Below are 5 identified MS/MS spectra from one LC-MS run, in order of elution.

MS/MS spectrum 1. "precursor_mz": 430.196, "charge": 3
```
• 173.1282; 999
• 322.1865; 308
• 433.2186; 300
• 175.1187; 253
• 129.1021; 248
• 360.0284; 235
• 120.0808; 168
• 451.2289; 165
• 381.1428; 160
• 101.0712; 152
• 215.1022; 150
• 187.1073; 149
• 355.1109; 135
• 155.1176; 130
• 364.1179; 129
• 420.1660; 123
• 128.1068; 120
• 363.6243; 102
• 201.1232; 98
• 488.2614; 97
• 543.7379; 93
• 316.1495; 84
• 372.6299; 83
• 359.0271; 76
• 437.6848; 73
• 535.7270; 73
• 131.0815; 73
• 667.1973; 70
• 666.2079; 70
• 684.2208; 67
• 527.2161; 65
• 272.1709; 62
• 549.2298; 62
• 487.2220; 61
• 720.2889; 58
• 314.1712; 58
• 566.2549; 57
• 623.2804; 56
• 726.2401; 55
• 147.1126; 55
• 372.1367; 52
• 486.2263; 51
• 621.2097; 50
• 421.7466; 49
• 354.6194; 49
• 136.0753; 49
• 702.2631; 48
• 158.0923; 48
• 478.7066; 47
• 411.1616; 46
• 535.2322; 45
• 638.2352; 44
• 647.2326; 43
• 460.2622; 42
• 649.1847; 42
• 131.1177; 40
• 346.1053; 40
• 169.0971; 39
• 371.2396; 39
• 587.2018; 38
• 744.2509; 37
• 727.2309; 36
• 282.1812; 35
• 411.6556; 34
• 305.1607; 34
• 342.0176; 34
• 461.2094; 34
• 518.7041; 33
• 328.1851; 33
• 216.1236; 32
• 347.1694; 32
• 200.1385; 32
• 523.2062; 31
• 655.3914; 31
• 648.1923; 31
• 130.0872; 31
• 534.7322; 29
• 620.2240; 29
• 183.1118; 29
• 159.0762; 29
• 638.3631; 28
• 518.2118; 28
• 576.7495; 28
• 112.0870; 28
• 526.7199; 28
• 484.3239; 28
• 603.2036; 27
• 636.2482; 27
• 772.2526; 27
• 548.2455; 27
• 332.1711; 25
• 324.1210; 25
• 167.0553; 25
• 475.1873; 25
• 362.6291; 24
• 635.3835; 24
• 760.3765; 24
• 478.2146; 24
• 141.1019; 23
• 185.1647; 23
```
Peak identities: imm. R-NH3 (112.0870); imm. F (120.0808); y1-NH3 (158.0923); a2 (173.1282); y1 (175.1187); b2-H2O (183.1118); internal VD-CO (187.1073); b2 (201.1232); internal VD (215.1022); y2-NH3 (305.1607); internal VDV (314.1712); b3 (316.1495); y2 (322.1865); y5(2+) (324.1210); internal DVL (328.1851); y6-H2O(2+) (372.1367); y6-NH3(2+) (372.6299); y6(2+) (381.1428); y3-H2O (433.2186); y7(2+) (437.6848); y3 (451.2289); y8-H2O(2+) (478.2146); y8-NH3(2+) (478.7066); y8(2+) (487.2220); y9-H2O(2+) (535.7270); y5 (647.2326); y6-NH3 (744.2509)
Best match: TVDVLNGDEFR with an aluminium ion in place of three protons (+23.958 Da); the site is not settled, probable, 90%
Protein match: Outer membrane protein (PBR_0332, D8DXY3)
Residues: 261-271
Protein's organism: Segatella baroniae

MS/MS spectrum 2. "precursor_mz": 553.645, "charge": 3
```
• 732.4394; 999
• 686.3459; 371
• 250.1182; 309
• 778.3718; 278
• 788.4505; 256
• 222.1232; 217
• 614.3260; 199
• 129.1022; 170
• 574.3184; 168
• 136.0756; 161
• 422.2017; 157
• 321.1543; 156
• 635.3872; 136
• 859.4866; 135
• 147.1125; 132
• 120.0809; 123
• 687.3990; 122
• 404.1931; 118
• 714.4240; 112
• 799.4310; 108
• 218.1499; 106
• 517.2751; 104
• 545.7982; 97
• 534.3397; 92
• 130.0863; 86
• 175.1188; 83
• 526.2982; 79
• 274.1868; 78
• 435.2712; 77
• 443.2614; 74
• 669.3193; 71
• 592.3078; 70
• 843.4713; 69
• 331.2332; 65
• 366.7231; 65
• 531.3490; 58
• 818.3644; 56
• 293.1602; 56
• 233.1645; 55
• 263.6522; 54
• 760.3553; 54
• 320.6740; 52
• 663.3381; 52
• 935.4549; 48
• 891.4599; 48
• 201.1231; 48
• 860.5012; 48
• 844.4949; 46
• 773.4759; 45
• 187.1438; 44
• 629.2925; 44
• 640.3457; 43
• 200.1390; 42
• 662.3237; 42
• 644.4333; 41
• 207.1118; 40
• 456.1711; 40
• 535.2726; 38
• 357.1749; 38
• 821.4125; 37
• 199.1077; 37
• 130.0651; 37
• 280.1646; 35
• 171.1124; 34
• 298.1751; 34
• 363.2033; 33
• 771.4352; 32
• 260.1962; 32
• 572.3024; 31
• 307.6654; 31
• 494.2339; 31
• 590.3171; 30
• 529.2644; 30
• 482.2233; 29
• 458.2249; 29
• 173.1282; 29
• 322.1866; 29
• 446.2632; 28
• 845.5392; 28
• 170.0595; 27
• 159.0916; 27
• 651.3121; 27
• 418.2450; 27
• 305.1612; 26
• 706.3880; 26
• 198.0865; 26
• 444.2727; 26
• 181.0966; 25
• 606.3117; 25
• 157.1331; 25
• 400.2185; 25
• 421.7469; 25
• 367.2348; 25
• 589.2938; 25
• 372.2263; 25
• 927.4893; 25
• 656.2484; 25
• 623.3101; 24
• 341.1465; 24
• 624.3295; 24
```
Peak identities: imm. F (120.0809); y1 (175.1188); b2 (200.1390); internal PTV-H2O (280.1646); internal PTV (298.1751); y2-NH3 (305.1612); y2 (322.1866); internal T[Formyl]NL (357.1749); y6(2+) (366.7231); b4 (372.2263); b8(2+) (400.2185); y3-NH3 (418.2450); y7-H2O(2+) (421.7469); y3 (435.2712); b5 (443.2614); y4 (534.3397); b6 (572.3024); y5 (635.3872); b7-NH3 (669.3193); b7 (686.3459); y6-H2O (714.4240); y6 (732.4394); a8 (771.4352); b8 (799.4310); y7-NH3 (843.4713); y7 (860.5012); b9 (927.4893)
Best match: KAATAT[Formyl]NLQPTVLFR, probable, 85%
Theoretical neutral mass: 1657.9152 Da
Protein match: Putative immunoreactive 43 kDa antigen PG32 (PBR_2501, D8DZE1)
Residues: 265-279
Protein's organism: Segatella baroniae

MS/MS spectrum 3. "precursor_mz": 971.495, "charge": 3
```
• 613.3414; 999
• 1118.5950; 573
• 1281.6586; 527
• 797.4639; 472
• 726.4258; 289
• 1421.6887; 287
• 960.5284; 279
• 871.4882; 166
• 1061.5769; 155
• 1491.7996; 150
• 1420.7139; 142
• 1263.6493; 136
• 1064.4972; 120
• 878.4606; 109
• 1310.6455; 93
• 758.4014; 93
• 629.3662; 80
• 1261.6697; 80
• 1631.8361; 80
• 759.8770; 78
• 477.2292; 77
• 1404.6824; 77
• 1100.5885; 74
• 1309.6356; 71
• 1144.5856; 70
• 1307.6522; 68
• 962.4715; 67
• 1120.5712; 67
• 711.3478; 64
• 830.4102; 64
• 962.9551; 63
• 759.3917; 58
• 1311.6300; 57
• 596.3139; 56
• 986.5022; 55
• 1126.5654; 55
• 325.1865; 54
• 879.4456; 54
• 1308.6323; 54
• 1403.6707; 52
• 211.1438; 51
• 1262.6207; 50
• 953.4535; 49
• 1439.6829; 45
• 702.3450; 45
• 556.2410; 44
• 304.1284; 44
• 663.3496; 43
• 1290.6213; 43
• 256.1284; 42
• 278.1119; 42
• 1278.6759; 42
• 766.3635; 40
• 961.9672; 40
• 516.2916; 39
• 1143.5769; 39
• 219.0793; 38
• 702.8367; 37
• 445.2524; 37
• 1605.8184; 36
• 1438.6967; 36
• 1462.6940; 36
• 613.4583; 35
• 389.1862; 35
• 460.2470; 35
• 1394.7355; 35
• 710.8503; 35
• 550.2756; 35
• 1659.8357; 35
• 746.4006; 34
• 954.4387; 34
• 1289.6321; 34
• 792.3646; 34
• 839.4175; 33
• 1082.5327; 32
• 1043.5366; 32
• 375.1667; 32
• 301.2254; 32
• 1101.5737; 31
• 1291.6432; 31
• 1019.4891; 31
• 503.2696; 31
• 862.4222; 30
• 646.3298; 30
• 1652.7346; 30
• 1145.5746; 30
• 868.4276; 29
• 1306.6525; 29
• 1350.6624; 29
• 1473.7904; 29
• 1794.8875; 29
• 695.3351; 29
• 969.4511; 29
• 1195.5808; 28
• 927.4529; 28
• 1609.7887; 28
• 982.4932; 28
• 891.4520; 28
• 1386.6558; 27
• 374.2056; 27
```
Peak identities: internal PI (211.1438); internal YN (278.1119); b3-NH3 (325.1865); internal PIY (374.2056); internal YNP (375.1667); y4 (445.2524); y5 (516.2916); y6-NH3 (596.3139); y6 (613.3414); b6 (629.3662); internal PIYGTY (695.3351); b13-H2O(2+) (702.3450); b13-NH3(2+) (702.8367); b13(2+) (711.3478); y7 (726.4258); y14(2+) (746.4006); b7 (758.4014); b14(2+) (759.8770); y8 (797.4639); b8 (871.4882); y9 (960.5284); b10 (1043.5366); y10 (1061.5769); y11-H2O (1100.5885); y11-NH3 (1101.5737); y11 (1118.5950); b11-H2O (1126.5654); b11 (1144.5856); y12-H2O (1263.6493); y12 (1281.6586); b12-H2O (1289.6321); b12-NH3 (1290.6213); b12 (1307.6522); b25-NH3(2+) (1311.6300); y13 (1394.7355); b13-H2O (1403.6707); b13-H2O+i (1404.6824); b13 (1421.6887); y14-H2O (1473.7904); y14 (1491.7996); b15 (1631.8361); b16 (1794.8875)
Best match: KNVTSVEIN[Deamidated]GTYNPIYGTYAIPAGNVR, confident, 99%
Theoretical neutral mass: 2911.4716 Da
Protein match: Putative lipoprotein (PBR_1964, D8DWD4)
Residues: 168-194
Protein's organism: Segatella baroniae

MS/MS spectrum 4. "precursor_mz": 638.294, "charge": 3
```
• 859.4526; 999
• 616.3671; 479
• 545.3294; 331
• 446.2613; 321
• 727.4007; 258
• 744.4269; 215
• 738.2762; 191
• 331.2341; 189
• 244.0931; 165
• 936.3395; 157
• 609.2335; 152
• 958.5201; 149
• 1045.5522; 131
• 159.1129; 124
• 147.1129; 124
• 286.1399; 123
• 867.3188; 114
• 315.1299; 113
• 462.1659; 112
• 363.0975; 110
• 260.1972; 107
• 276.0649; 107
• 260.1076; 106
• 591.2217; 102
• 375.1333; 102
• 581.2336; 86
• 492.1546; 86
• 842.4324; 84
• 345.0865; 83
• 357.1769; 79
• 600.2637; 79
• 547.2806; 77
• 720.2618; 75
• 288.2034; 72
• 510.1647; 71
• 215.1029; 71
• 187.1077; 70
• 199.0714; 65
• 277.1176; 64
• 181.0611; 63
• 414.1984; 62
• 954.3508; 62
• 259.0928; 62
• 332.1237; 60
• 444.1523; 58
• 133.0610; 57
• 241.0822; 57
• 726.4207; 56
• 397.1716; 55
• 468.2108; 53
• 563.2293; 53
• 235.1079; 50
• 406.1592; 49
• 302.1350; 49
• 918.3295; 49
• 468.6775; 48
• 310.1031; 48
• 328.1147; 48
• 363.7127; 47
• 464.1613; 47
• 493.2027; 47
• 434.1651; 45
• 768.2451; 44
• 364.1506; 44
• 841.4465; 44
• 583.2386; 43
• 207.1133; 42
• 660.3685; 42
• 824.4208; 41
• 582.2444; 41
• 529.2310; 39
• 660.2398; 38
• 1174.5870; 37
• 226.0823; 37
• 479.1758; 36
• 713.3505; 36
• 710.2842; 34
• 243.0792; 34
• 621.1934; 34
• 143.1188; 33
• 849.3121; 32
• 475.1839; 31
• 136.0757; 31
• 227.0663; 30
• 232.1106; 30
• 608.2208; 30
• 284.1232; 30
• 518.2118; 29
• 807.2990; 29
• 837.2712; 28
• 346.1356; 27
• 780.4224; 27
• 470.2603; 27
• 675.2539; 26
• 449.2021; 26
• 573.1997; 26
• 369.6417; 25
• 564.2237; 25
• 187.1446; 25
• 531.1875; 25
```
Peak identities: y1 (147.1129); internal SV-CO (159.1129); internal SV (187.1077); internal SF-CO (207.1133); internal VD (215.1029); a2 (232.1106); internal SF (235.1079); internal EE-H2O (241.0822); internal DQ (244.0931); internal EE (259.0928); b2 (260.1076); y2 (260.1972); internal C[Carbamidomethyl]D (276.0649); internal FE (277.1176); internal SVD-H2O (284.1232); internal AVD (286.1399); internal SVD (302.1350); internal DQA (315.1299); y3 (331.2341); internal C[Carbamidomethyl]DS-H2O (345.0865); internal AVDA (357.1769); internal C[Carbamidomethyl]DS (363.0975); y7-H2O(2+) (363.7127); internal SFE (364.1506); b3 (375.1333); internal FEE (406.1592); internal VDQA (414.1984); b4-H2O (444.1523); y4 (446.2613); b4 (462.1659); internal DSFE (479.1758); internal C[Carbamidomethyl]DSF (510.1647); y5 (545.3294); b5-H2O (591.2217); b5 (609.2335); y6 (616.3671); a6 (710.2842); b6-H2O (720.2618); y7-H2O (726.4207); y7-NH3 (727.4007); b6 (738.2762); y7 (744.4269); y8-H2O (841.4465); y8-NH3 (842.4324); b7-H2O (849.3121); y8 (859.4526); b7 (867.3188); b8-H2O (936.3395); b8 (954.3508); y9 (958.5201); y10 (1045.5522); y11 (1174.5870)
Best match: VC[Carbamidomethyl]DSFEESVDQAVDALK selected as M+1, confident, 99%
Theoretical neutral mass: 1910.8568 Da
Protein match: Ribosomal subunit interface protein (raiA, D8DU26)
Residues: 70-86
Protein's organism: Segatella baroniae

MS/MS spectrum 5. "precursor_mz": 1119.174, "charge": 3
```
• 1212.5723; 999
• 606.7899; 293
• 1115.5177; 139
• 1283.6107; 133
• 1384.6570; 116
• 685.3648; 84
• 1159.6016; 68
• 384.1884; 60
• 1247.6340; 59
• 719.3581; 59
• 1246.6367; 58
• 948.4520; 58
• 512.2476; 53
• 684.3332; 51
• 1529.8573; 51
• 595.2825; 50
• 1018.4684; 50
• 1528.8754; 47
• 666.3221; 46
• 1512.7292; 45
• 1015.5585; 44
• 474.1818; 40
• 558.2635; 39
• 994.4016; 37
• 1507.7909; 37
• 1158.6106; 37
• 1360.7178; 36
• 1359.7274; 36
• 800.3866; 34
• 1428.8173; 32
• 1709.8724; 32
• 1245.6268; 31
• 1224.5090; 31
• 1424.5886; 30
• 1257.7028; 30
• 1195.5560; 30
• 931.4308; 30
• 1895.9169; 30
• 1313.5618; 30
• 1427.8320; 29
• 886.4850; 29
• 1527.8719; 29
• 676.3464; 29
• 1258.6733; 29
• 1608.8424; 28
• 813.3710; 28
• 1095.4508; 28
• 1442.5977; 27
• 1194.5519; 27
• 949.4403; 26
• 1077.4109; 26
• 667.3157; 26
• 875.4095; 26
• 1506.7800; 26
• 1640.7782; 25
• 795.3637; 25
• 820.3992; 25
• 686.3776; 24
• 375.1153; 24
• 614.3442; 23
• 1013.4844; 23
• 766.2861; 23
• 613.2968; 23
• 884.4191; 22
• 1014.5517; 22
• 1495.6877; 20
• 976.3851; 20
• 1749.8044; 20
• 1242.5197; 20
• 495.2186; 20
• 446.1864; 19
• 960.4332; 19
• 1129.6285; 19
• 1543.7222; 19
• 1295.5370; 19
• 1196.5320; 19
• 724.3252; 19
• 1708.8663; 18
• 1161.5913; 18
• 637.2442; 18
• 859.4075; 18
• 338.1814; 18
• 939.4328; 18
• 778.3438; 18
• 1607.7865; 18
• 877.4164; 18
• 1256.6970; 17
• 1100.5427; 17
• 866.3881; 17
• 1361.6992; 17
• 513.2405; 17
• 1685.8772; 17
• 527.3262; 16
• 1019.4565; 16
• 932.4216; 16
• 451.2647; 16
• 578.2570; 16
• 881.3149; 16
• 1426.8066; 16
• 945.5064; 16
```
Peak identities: y2 (338.1814); b4 (375.1153); a5 (446.1864); y3 (451.2647); b5 (474.1818); y9(2+) (558.2635); y10(2+) (606.7899); b6 (637.2442); y5 (685.3648); b7 (766.2861); y6 (800.3866); b8 (881.3149); y7 (931.4308); b9-H2O (976.3851); b9 (994.4016); y8 (1018.4684); b10 (1095.4508); y9 (1115.5177); y10-H2O (1194.5519); y10-NH3 (1195.5560); y10 (1212.5723); b11-H2O (1224.5090); b11 (1242.5197); y11 (1283.6107); b12-H2O (1295.5370); b12 (1313.5618); y12 (1384.6570); b13-H2O (1424.5886); b13 (1442.5977); y13-NH3 (1495.6877); y13 (1512.7292); y14 (1640.7782)
Best match: GSDDVYEDLTFAEP[Oxidation]SAQQTAPPSMDAYLYR selected as M+2, probable, 90%
Theoretical neutral mass: 3352.4718 Da
Protein match: DUF6850 domain-containing protein (PBR_0433, D8DUF3)
Residues: 434-463
Protein's organism: Segatella baroniae

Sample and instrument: The sample was taken from Segatella baroniae B14. Prevotella bryantii B14 was grown anaerobically with or without monensin (ethanol vehicle control) and sampled over 72 h for label-free proteomics. The design compares monensin-treated and control cultures across time points, with triplicate cultures. Sample conditions: strain: B14; material: cells; medium: M2-B. Protease used: trypsin. The measurements used Q Exactive HF as the mass spectrometer and HCD for fragmentation.